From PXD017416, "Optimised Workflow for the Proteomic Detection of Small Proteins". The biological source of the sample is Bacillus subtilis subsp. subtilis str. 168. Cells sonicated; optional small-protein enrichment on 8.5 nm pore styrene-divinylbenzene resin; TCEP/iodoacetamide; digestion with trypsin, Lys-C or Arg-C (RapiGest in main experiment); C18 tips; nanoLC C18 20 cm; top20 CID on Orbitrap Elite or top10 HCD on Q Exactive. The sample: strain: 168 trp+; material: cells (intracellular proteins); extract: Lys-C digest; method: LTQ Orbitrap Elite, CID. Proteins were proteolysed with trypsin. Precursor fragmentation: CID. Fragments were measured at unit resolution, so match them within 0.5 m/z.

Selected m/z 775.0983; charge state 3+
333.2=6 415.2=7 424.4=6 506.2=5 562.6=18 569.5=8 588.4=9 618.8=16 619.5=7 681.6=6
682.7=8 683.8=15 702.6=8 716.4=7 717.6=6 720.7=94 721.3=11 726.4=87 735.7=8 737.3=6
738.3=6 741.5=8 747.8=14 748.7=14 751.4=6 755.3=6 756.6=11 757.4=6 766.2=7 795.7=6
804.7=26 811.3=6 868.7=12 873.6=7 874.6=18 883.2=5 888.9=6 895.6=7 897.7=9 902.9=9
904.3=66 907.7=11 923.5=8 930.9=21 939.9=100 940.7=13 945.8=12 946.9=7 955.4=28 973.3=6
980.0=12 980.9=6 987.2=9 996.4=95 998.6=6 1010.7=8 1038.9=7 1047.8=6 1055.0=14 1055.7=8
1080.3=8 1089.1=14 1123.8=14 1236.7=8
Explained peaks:
333.2 → y2
588.4 → y5
716.4 → y6
955.4 → y17^2
998.6 → y18^2
1055.0 → y19^2
1010.7 → b10
1123.8 → b11
562.6 → b11^2
1236.7 → b12
618.8 → b12^2
683.8 → b13^2
747.8 → b14^2
868.7 → b16^2
904.3 → b17^2
939.9 → b18^2
996.4 → b19^2
751.4 → b8-18
987.2 → b19-18^2
804.7 → b15^2 or y14-18^2
897.7 → y16-18^2 or b9
Sequence: ITLSPEGAQLLLEEIQAALKE[+57.0215]
Confidence: 0.65
Next best: ITLSPEGAQLLLEEIQAALK[+57.0215]E [0.20]
The fragments leave the site open.
Neutral mass: 2322.273 Da